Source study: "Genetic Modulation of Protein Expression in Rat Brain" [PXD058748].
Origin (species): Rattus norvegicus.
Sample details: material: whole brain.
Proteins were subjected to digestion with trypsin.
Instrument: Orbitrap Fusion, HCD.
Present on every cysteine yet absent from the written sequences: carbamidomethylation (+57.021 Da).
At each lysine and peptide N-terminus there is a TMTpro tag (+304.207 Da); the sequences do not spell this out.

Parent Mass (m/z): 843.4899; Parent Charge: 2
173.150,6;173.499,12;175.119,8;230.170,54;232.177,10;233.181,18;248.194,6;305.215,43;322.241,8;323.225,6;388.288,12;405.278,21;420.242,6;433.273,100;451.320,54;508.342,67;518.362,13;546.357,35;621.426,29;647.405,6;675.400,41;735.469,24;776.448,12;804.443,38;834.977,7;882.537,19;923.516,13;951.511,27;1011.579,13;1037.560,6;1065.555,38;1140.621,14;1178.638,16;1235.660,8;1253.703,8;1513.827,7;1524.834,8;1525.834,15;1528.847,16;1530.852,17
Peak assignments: 451.320 -> y1; 508.342 -> y2; 621.426 -> y3; 735.469 -> y4; 882.537 -> y5; 1011.579 -> y6; 1140.621 -> y7; 1253.703 -> y8; 433.273 -> b1; 546.357 -> b2; 675.400 -> b3; 804.443 -> b4; 951.511 -> b5; 1065.555 -> b6; 1178.638 -> b7; 1235.660 -> b8; 405.278 -> a1; 518.362 -> a2; 647.405 -> a3; 776.448 -> a4; 923.516 -> a5; 1037.560 -> a6; 834.977 -> precursor-NH3(2+); 305.215 -> cleaved tag
Peptide matches:
1. QIEEFNLGK (almost certain, 99%)
Modifications: only the fixed ones
Formula: C64[13C]14H126N14[15N]4O22
Theoretical neutral mass: 1684.9645 Da
Precursor error: +0.4 ppm
Matched intensity: 76%
Protein match: Small ribosomal subunit protein uS9m (Mrps9, A6INQ7)
Position in protein: 77-85
Stretches of unproven order: none